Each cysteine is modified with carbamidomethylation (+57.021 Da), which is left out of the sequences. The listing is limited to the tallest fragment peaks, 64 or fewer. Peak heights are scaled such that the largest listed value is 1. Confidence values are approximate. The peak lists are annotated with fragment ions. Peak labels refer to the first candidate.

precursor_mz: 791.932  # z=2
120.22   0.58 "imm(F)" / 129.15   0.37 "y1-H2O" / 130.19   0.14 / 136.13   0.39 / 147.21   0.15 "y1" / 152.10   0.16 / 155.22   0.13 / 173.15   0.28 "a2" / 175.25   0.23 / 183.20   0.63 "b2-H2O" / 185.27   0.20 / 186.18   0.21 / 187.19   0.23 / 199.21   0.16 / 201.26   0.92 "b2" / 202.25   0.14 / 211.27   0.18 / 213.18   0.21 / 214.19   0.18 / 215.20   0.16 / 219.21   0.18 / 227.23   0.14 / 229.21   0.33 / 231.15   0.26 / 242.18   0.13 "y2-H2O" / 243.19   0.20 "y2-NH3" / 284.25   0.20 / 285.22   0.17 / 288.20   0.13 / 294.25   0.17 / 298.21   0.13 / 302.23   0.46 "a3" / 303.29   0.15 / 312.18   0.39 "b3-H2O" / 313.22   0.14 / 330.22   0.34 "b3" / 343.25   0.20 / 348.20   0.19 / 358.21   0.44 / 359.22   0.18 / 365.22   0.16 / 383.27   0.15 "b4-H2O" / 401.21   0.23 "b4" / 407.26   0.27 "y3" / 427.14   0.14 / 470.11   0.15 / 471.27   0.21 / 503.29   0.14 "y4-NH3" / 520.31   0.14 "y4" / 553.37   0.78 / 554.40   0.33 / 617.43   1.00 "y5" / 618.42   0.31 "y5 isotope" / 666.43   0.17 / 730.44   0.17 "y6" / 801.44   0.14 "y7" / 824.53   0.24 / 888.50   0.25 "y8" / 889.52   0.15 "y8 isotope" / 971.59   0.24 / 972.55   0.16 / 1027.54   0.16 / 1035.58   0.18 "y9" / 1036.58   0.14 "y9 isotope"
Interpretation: VTEAFFSALPLM[Oxidation]LK
Confidence: firm, 99%
Monoisotopic mass: 1581.8477 Da
Explained intensity: 48%
Bond coverage: 11 of 13
Precursor neutral mass: 1581.849 Da
Order not fixed by the main ion series: V1-T2, M12-L13

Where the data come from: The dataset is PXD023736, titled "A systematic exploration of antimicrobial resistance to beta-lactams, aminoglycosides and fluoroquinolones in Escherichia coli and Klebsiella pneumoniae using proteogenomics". Source organism: Escherichia coli. Conditions of this sample: material: cell pellet; medium: Mueller-Hinton II broth; time: overnight culture. Enzyme: trypsin. Note that the data were acquired on Orbitrap Fusion Lumos with HCD fragmentation. Expect fragment mass errors of up to 0.5 m/z.